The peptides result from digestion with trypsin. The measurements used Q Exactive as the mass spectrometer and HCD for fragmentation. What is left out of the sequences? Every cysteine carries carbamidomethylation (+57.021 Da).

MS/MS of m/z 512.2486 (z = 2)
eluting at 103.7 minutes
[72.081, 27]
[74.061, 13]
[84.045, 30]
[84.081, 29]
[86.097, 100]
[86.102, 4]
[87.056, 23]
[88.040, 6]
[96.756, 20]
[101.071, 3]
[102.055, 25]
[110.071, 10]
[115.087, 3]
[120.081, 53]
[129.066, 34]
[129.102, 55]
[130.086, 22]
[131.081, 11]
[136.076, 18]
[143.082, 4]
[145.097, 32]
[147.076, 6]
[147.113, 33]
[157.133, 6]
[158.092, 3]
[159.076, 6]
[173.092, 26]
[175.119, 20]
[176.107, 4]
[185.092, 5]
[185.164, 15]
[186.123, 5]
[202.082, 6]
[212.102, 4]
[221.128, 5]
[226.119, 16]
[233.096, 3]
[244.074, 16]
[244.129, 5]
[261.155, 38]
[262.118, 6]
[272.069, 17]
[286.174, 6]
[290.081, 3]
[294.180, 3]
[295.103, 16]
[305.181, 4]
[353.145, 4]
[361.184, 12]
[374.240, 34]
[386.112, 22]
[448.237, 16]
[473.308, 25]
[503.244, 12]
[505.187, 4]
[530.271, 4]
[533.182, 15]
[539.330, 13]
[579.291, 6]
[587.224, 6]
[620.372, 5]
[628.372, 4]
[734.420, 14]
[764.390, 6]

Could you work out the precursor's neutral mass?
1022.483 Da; that is (m/z − 1.00728) times 2.

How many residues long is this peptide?
A total of 8 residues.

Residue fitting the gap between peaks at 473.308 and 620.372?
That is a gap of 147.064, so it matches phenylalanine (F) (residue mass 147.068).

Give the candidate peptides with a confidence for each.
#1 ECNFVLNK	0.99

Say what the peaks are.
{"72.081": "imm V", "84.045": "imm E-H2O", "84.081": "imm K-NH3", "86.097": "imm L/I", "87.056": "imm N", "102.055": "a1", "120.081": "imm F", "129.102": "y1-H2O", "130.086": "y1-NH3", "147.113": "y1", "244.129": "y2-NH3", "261.155": "y2", "262.118": "int. NF", "272.069": "b2-H2O", "290.081": "b2", "361.184": "int. NFV", "374.240": "y3", "386.112": "b3-H2O", "473.308": "y4", "503.244": "parent-H2O^2+", "533.182": "b4-H2O", "620.372": "y5", "734.420": "y6"}